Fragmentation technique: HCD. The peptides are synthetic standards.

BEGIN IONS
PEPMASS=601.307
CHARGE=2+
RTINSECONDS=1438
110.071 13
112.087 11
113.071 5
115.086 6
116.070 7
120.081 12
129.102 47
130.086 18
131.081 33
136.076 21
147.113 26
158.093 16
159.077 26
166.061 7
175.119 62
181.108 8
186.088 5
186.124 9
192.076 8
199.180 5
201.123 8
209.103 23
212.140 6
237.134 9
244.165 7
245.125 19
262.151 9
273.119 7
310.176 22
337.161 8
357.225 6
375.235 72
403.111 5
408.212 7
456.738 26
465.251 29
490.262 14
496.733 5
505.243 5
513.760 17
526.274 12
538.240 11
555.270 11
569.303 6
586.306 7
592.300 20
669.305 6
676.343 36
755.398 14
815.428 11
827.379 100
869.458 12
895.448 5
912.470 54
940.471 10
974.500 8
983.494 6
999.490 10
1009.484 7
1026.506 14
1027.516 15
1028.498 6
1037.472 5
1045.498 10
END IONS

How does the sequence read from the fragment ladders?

The 2+ precursor at m/z 601.307 corresponds to a neutral mass of 1200.599 Da.

y ladder as read from the C-terminus, with water plus a proton (19.018) as the base:
y1 175.119: +156.101 = R
y2 262.151: +87.032 = S
y3 375.235: +113.084 = L/I
y4 490.262: +115.027 = D
y5 676.343: +186.081 = W
From: last y ion; to: whole peptide (MH+); difference: 525.26 = an unresolved gap

In the b series, reading runs from the N-terminus and begins at a proton (1.007):
b2 159.077: +158.070 = tentatively A + S, or G + T, order unknown
b3 273.119: +114.042 = N
b5 526.274: +253.155 = tentatively P + R, order unknown
b7 827.379: +301.105 = tentatively D + W, order unknown
b8 940.471: +113.092 = L/I
(MH+ - H2O) less the final b ion: 243.13 = tentatively D + K, or R + S, order unknown

Together the steps give (158.070 Da)N(253.155 Da)WDLSR, with each open stretch written as its mass. Mass does not tell L from I, so L stands for either.

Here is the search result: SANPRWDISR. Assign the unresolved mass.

158.070 Da is SA, whose residues add up to 158.069.
253.155 Da is PR, whose residues add up to 253.154.
Calculated mass 1200.600 Da; observed 1200.599 Da.

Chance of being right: 99%
What each peak is: {"112.087": "Imm-R-NH3", "131.081": "a2", "158.093": "y1-NH3", "159.077": "b2", "175.119": "y1", "186.088": "internal AN", "201.123": "internal IS", "245.125": "a3", "262.151": "y2", "273.119": "b3", "357.225": "y3-H2O", "375.235": "y3", "408.212": "y6-NH3^2+", "456.738": "y7-NH3^2+", "465.251": "y7^2+", "490.262": "y4", "505.243": "b9-H2O^2+", "513.760": "y8-NH3^2+", "526.274": "b5", "555.270": "internal PRWD", "592.300": "p-H2O^2+", "676.343": "y5", "827.379": "b7", "912.470": "y7-NH3", "940.471": "b8", "1009.484": "b9-H2O", "1026.506": "y8-NH3", "1027.516": "y8-NH3 isotope"}